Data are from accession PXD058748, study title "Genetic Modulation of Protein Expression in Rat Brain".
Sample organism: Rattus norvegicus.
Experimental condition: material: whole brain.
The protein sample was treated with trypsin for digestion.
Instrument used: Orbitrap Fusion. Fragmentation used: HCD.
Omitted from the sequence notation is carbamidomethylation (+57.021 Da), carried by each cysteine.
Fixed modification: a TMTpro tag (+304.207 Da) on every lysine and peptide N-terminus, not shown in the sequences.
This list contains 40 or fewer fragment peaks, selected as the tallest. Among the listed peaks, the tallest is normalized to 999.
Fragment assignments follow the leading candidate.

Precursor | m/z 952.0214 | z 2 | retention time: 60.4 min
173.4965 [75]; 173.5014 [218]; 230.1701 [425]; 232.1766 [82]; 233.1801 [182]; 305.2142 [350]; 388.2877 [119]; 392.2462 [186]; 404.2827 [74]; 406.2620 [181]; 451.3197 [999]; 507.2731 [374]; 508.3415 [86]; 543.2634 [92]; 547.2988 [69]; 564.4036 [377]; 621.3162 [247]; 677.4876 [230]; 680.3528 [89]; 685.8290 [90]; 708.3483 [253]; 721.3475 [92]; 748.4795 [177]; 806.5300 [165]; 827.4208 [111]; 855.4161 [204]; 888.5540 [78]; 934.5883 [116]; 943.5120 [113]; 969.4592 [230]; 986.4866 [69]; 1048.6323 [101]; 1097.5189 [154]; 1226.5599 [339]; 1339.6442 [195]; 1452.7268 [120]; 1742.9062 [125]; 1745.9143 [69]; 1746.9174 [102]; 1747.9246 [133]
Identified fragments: 451.3197: y1 | 564.4036: y2 | 677.4876: y3 | 806.5300: y4 | 934.5883: y5 | 1048.6323: y6 | 392.2462: b1 | 507.2731: b2 | 621.3162: b3 | 708.3483: b4 | 855.4161: b5 | 969.4592: b6 | 1097.5189: b7 | 1226.5599: b8 | 1339.6442: b9 | 1452.7268: b10 | 680.3528: a4 | 827.4208: a5 | 943.5120: p-NH3 2+ | 305.2142: cleaved tag
Leading candidate: SDNSFNQELLK
Certainty: secure
Calculated mass: 1902.0344 Da | Precursor error: -3.2 ppm | Intensity explained: 66% | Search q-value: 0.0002 | Observed mass: 1902.028 Da | Order taken from the database: none